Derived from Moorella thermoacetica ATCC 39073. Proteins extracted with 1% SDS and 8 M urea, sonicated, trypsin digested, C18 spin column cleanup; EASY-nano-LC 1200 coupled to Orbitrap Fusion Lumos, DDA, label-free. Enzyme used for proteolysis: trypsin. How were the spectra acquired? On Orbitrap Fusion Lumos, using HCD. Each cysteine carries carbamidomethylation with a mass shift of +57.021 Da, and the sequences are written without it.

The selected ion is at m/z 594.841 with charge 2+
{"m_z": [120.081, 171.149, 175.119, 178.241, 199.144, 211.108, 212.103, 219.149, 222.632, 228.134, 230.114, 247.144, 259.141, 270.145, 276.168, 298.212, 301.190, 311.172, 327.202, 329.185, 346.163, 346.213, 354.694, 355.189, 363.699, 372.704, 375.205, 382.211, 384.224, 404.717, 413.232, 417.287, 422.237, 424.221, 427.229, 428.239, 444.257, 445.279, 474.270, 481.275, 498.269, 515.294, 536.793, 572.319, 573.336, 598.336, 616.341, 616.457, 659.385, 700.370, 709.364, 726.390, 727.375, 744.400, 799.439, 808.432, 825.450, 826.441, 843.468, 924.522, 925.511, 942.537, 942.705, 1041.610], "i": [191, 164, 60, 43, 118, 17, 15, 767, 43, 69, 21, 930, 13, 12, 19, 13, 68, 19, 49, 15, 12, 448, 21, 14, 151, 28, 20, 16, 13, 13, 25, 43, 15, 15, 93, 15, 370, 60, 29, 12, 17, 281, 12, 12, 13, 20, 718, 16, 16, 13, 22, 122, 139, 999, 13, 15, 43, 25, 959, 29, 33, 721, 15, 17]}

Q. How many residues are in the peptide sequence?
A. The peptide is 11 residues long.

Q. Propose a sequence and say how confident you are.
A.
* FVVVQTAPATR | confident

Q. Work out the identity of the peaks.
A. 744.400 = y(7), 843.468 = y(8), 247.144 = b(2), 219.149 = a(2), 942.537 = y(9), 616.341 = y(6), 346.213 = b(3), 444.257 = y(4), 515.294 = y(5), 120.081 = immonium F, 171.149 = internal VV-CO, 363.699 = y(7)-H2O^2, 727.375 = y(7)-NH3, 726.390 = y(7)-H2O, 199.144 = internal VV, 427.229 = y(4)-NH3, 228.134 = internal VQ, 445.279 = b(4), 175.119 = y(1), 327.202 = internal VVQ, 417.287 = a(4), 825.450 = b(8)-NH3, 925.511 = y(9)-NH3, 924.522 = y(9)-H2O, 372.704 = y(7)^2, 413.232 = y(8)-H2O^2, 826.441 = y(8)-NH3, 230.114 = internal QT, 598.336 = y(6)-H2O, 276.168 = y(2), 311.172 = internal VQT-H2O, 498.269 = y(5)-NH3, 1041.610 = y(10), 422.237 = y(8)^2, 329.185 = internal VQT, 212.103 = internal QT-H2O, 573.336 = b(5), 259.141 = y(2)-NH3, 298.212 = internal VVV, 270.145 = internal TAP

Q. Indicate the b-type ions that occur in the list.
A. b2, b3, b4 and b5.

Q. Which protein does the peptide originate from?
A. NAD(P)-dependent iron-only hydrogenase catalytic subunit (Moth_1717, Q2RHS0), residues 225 to 235 (shared; other genes: 2).